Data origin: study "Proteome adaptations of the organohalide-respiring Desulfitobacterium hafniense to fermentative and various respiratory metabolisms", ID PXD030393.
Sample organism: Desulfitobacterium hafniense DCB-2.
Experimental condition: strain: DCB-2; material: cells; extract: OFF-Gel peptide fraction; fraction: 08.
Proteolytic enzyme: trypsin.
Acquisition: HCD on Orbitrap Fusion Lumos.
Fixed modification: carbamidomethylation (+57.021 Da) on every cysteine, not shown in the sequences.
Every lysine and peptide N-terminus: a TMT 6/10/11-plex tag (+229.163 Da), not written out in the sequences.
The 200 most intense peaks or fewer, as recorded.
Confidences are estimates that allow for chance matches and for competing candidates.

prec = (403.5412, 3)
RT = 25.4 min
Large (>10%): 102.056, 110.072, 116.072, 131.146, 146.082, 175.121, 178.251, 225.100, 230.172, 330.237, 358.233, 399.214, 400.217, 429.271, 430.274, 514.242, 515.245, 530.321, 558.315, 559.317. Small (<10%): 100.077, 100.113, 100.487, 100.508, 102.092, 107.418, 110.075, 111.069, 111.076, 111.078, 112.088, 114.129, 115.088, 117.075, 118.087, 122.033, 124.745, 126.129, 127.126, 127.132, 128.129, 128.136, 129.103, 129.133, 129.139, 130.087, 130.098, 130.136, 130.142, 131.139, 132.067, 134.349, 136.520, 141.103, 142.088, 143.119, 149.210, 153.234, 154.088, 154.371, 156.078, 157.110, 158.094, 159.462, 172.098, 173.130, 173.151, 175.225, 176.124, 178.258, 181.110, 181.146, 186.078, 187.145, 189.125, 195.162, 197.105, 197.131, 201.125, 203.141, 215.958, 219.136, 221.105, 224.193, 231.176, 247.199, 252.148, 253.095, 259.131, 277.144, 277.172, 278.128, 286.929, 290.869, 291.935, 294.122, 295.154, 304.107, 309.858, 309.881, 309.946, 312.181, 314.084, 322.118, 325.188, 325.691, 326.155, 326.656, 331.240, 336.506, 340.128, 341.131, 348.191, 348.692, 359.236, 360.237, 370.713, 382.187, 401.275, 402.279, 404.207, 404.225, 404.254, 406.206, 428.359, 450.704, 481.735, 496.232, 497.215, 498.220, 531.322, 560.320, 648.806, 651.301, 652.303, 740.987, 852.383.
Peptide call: QAEHDSHR, 99%
Molecular formula: C46[13C]4H78N17[15N]O17 | Monoisotopic mass: 1207.5897 Da | Precursor error: +10.0 ppm | Backbone bonds with an ion: 7 of 7 | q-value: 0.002 | Taxon: Desulfitobacterium hafniense | Neutral mass: 1207.602 Da | Stretches of unproven order: none
Peaks accounted for:
110.072	imm H
358.233	b1
175.121	y1
429.271	b2
558.315	b3
399.214	y3
514.242	y4
559.317	b3 iso1
430.274	b2 iso1
400.217	y3 iso1
102.056	imm E
530.321	a3
230.172	whole tag
330.237	a1
225.100	int. SH
131.146	reporter
515.245	y4 iso1
401.275	a2
359.236	b1 iso1
129.139	reporter
111.076	imm H iso1
158.094	y1-NH3
531.322	a3 iso1
312.181	y2
128.129	reporter
129.133	reporter
130.142	reporter
253.095	int. HD
651.301	y5
127.132	reporter
127.126	reporter
130.136	reporter
128.136	reporter
340.128	int. HDS
497.215	y4-NH3
295.154	y2-NH3
126.129	reporter
382.187	y3-NH3
496.232	y4-H2O
560.320	b3 iso2
176.124	y1 iso1
498.220	y4-NH3 iso1
652.303	y5 iso1
326.155	y5++
331.240	a1 iso1
348.191	b4++
322.118	int. HDS-H2O
360.237	b1 iso2
402.279	a2 iso1
131.139	reporter
231.176	whole tag iso1
341.131	int. HDS iso1
112.088	imm R-NH3
197.105	int. SH-CO
157.110	y1-H2O